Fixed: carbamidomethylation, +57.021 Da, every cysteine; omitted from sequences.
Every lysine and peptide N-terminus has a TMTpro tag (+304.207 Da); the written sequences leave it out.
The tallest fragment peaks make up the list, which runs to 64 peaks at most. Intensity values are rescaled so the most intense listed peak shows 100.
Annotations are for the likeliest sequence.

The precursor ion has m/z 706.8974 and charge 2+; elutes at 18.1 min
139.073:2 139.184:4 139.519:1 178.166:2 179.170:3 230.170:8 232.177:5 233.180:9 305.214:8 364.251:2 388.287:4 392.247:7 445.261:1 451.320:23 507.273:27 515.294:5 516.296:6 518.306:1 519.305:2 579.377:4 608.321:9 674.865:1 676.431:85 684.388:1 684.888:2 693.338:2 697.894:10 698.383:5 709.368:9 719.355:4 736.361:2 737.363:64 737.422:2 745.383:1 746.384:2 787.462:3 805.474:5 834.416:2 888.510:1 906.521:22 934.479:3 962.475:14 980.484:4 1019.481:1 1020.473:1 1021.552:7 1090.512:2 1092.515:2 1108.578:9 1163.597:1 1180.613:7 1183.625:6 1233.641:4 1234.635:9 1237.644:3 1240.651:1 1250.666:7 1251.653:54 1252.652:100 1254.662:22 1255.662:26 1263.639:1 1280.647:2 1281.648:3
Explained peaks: 305.214 is cleaved tag, 364.251 is a1, 392.247 is b1, 451.320 is y1, 507.273 is b2, 579.377 is y2, 608.321 is b3, 676.431 is y3, 697.894 is parent-H2O++, 698.383 is parent-NH3++, 709.368 is a4, 719.355 is b4-H2O, 737.363 is b4, 787.462 is y4-H2O, 805.474 is y4, 834.416 is b5, 888.510 is y5-H2O, 906.521 is y5, 934.479 is a6, 962.475 is b6, 1021.552 is y6
Sequence: SDTEPQK, probability 99%
PTMs: only the fixed ones | Molecular formula: C48[13C]14H103N11[15N]4O21 | Monoisotopic mass: 1411.7804 Da | Intensity explained: 48% | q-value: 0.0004 | Taxon: Mus musculus

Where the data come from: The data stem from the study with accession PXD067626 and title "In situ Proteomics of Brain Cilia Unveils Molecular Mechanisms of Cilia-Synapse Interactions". Origin (species): Mus musculus. Sample conditions: extract: streptavidin-enriched biotinylated proteins; fraction: fraction 2. The peptides result from digestion with trypsin. The fragmentation method was HCD.